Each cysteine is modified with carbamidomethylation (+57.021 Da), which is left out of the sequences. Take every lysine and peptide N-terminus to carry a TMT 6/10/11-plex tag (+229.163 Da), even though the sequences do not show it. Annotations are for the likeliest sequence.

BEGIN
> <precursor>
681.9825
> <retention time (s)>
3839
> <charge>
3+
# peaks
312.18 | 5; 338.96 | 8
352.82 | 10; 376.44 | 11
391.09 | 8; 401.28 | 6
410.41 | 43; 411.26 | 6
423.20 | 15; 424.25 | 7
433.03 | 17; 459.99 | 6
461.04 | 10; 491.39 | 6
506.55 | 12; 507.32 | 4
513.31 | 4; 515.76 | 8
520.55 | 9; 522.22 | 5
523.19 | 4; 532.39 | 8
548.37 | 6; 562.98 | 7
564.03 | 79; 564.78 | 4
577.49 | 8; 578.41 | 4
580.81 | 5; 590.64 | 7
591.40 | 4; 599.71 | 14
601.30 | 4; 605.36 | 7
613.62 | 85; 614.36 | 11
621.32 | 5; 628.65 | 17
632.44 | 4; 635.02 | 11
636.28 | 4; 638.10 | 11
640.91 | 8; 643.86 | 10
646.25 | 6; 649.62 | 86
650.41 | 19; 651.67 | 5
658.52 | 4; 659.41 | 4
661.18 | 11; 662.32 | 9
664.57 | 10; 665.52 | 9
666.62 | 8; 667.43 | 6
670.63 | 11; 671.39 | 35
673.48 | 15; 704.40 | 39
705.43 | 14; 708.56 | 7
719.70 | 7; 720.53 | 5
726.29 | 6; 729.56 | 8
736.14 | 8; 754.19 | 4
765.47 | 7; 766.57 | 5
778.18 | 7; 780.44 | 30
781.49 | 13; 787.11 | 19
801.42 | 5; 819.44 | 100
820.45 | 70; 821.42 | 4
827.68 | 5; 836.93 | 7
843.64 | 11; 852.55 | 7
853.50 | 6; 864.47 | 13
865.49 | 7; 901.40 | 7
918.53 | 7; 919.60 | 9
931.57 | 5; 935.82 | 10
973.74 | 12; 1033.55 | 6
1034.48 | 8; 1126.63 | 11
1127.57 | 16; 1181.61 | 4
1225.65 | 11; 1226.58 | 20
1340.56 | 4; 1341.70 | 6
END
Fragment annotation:
m/z 819.44: y7
m/z 613.62: b9^2
m/z 564.03: b8^2
m/z 410.41: y7^2
m/z 704.40: b5
m/z 705.43: b5+i
m/z 864.47: b6
m/z 1225.65: b9
m/z 1126.63: b8
m/z 935.82: b15^2
m/z 391.09: y3
m/z 605.36: b4
m/z 865.49: b6+i
m/z 918.53: y8
m/z 459.99: y8^2
m/z 548.37: b3
m/z 1033.55: y9
m/z 401.28: b2
m/z 621.32: y5
m/z 801.42: y7-H2O
m/z 1340.56: y11
Match: GNM(ox)GVCFDVPTTESER
ID confidence: confident
Not ruled out: nothing close
Modifications: oxidation on M3
Precursor error: +0.8 ppm
Share of listed intensity explained: 36%
Bonds covered: 11 of 15
From protein: ATP-dependent RNA helicase DDX50 (DDX50, Q9BQ39)
Taxon: Homo sapiens
Order not shown by the fragments: G1-N2, P10-T11, T12-E13, S14-E15

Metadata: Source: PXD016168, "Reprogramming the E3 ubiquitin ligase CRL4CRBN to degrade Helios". Origin (species): Homo sapiens. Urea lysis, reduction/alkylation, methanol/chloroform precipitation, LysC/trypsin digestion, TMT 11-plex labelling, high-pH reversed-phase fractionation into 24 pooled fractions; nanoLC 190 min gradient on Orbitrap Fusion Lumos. Proteolysis: trypsin. Mass spectrometer Orbitrap Fusion Lumos, fragmentation CID. Fragment m/z values are accurate only to about 0.5.